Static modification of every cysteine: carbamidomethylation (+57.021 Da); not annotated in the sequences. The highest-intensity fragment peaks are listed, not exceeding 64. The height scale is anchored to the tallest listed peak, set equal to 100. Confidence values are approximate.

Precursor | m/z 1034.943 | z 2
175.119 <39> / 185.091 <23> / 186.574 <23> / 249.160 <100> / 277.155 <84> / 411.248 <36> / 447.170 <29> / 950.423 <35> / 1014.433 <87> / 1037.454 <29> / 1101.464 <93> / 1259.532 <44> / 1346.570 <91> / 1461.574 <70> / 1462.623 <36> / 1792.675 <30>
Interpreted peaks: 175.119: y1 +R; 411.248: y3 +HV; 1014.433: y8; 1101.464: y9 +S; 1259.532: y11 +GT; 1346.570: y12 +S; 277.155: b2 +YI; 249.160: a2; 185.091: int SP; 447.170: int TTED
Call: YITTEDSGTSPDDM(+15.99)EHVR (90%)
Molecular formula: C84H129N23O36S; Calculated monoisotopic mass: 2067.8691 Da; Explained intensity: 74%; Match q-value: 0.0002; Observed mass: 2067.871 Da; Order not fixed by the main ion series: Y1-I2, T3-D6, G8-T9, P11-E15, H16-V17

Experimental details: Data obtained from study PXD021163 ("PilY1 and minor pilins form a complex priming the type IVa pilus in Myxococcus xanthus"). Sample species: Myxococcus xanthus DK 1622. Sample details: strain: DK1622 derivative. Enzyme: trypsin. Acquired on Q Exactive.